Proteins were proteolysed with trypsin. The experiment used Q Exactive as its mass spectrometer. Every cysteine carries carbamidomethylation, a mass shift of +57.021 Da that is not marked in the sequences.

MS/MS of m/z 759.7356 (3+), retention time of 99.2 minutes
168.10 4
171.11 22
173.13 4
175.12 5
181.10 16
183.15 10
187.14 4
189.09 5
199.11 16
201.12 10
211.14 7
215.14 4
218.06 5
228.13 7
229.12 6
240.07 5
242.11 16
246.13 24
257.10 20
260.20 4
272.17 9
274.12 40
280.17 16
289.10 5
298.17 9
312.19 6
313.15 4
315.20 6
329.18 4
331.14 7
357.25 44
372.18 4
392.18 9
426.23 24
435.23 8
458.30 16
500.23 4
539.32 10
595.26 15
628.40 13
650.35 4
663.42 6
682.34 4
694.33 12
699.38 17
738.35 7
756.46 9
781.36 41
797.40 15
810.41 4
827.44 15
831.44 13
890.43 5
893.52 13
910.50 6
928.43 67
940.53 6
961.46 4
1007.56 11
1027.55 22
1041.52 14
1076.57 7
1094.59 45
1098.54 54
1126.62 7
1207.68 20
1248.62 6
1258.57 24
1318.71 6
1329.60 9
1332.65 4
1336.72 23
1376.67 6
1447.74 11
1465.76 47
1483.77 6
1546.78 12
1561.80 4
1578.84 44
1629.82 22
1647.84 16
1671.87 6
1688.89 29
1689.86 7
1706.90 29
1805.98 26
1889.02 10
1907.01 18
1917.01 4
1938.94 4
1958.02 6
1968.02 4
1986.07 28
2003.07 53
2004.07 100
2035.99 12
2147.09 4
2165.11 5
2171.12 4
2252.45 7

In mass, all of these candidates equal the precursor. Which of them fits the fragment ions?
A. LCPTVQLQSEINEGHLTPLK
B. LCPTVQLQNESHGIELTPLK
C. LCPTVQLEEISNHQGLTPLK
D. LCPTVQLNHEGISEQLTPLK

Choose C, LCPTVQLEEISNHQGLTPLK. b and y ions matched to peaks: 10 for A, 10 for B, 17 for C and 10 for D.

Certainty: high, 99%
Peak labels: 260.20 = y2 +LK, 357.25 = y3 +P, 458.30 = y4 +T, 628.40 = y6 +GL, 756.46 = y7 +Q, 893.52 = y8 +H, 1007.56 = y9 +N, 1094.59 = y10 +S, 1207.68 = y11 +I, 1336.72 = y12 +E, 1465.76 = y13 +E, 1578.84 = y14 +L, 1706.90 = y15 +Q, 1805.98 = y16 +V, 1907.01 = y17 +T, 2004.07 = y18 +P, 274.12 = b2 +LC, 1318.71 = y12-H2O, 1447.74 = y13-H2O, 1688.89 = y15-H2O, 1689.86 = y15-NH3, 1889.02 = y17-H2O, 1986.07 = y18-H2O, 2147.09 = y19-NH3, 246.13 = a2, 171.11 = internal-GL, 173.13 = internal-TV-CO, 181.10 = internal-PT-H2O, 183.15 = internal-PL-CO, 187.14 = internal-LT-CO, 199.11 = internal-PT, 201.12 = internal-TV, 211.14 = internal-PL, 215.14 = internal-LT, 228.13 = internal-VQ, 280.17 = internal-PTV-H2O, 298.17 = internal-PTV, 312.19 = internal-LTP, 329.18 = internal-TVQ, 372.18 = internal-LEE, 426.23 = internal-PTVQ, 500.23 = internal-QLEE, 539.32 = internal-PTVQL